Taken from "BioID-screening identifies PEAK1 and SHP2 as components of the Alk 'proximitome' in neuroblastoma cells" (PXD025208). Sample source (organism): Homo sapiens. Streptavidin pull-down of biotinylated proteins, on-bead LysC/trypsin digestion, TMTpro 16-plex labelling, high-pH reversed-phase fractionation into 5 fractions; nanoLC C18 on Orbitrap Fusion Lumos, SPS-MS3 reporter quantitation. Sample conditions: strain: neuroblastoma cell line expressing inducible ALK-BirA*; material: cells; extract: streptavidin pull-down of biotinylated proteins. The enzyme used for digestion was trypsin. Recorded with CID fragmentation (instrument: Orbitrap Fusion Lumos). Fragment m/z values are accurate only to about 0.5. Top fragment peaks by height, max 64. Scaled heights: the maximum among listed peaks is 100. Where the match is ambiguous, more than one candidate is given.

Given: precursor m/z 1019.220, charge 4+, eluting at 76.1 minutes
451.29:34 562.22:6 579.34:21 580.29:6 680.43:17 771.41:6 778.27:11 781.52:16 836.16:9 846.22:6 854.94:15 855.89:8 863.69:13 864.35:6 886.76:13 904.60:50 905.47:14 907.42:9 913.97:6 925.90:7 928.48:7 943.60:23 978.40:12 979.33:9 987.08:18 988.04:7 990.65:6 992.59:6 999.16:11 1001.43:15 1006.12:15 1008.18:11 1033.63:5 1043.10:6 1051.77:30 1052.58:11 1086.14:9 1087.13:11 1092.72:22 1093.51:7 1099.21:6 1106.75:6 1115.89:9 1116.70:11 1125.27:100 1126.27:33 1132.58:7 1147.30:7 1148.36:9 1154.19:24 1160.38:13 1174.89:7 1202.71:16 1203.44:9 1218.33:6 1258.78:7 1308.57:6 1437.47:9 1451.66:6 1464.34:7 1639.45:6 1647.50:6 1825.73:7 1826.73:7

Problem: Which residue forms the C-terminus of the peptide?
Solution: Lysine, symbol K.

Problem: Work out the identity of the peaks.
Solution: 451.29 y(1) +K(tmtpro); 579.34 y(2) +Q; 680.43 y(3) +T; 781.52 y(4) +T; 928.48 y(5) +F; 771.41 y(10)(2+); 836.16 y(11)(2+) +E; 886.76 y(12)(2+) +T; 943.60 y(13)(2+) +N; 1008.18 y(14)(2+) +E; 1051.77 y(15)(2+) +S; 1125.27 y(16)(2+) +F; 1218.33 y(18)(2+) +SV; 778.27 b(7); 907.42 b(8) +E; 978.40 b(9) +A; 1308.57 b(12) +NSE; 1437.47 b(13) +E; 863.69 b(16)(2+) +SDS; 1825.73 b(17) +V; 987.08 b(18)(2+) +F; 1202.71 b(22)(2+); 854.94 b(16)-H2O(2+); 904.60 b(17)-H2O(2+); 1086.14 b(20)-H2O(2+); 580.29 y(2)+i; 979.33 b(9)+i; 1826.73 b(17)+i

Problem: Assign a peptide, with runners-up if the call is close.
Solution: EPEPEPVEANSEESDSVFSENTEDLQEQFTTQK(tmtpro) (confidence 0.99)

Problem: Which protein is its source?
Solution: Transport and Golgi organization protein 1 homolog (MIA3, Q5JRA6), residues 176 to 208.

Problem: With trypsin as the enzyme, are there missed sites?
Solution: Zero missed sites.

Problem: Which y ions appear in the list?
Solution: y1, y2, y3, y4, y5, y10, y11, y12, y13, y14, y15, y16 and y18.

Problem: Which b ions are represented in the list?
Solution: b7, b8, b9, b12, b13, b16, b17, b18 and b22.